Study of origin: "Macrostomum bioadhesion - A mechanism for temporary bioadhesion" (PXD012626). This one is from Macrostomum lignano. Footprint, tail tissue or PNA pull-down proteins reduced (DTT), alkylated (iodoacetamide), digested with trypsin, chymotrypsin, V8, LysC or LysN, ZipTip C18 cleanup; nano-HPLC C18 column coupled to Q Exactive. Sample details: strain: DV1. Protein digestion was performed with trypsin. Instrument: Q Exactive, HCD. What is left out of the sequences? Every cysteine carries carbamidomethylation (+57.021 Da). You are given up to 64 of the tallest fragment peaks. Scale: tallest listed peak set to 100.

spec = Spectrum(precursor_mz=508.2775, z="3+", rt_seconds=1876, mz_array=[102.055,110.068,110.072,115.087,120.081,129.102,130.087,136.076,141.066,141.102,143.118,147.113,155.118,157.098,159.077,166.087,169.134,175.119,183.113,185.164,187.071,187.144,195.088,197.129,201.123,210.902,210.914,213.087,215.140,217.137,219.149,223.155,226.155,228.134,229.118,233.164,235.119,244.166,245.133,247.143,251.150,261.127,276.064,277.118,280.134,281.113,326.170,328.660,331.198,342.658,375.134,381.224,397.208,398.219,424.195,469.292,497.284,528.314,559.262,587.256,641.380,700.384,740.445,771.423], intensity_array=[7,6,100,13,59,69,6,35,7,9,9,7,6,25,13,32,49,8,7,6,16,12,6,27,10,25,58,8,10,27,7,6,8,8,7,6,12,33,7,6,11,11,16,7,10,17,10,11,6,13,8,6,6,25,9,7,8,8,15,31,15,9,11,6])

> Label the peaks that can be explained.
147.113: y(1) +K; 244.166: y(2) +P; 381.224: y(3) +H; 641.380: y(5) +FL; 740.445: y(6) +V; 159.077: b(2) +TG; 424.195: b(5) +AHG; 587.256: b(6) +Y; 342.658: b(7)^2 +P; 129.102: y(1)-H2O; 130.087: y(1)-NH3; 226.155: y(2)-H2O; 141.066: b(2)-H2O; 559.262: a(6); 398.219: int FLH; 497.284: int VFLH; 110.072: immonium H; 120.081: immonium F; 136.076: immonium Y

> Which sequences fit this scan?
TGAHGYPVVFLHPK
Est. probability: 0.99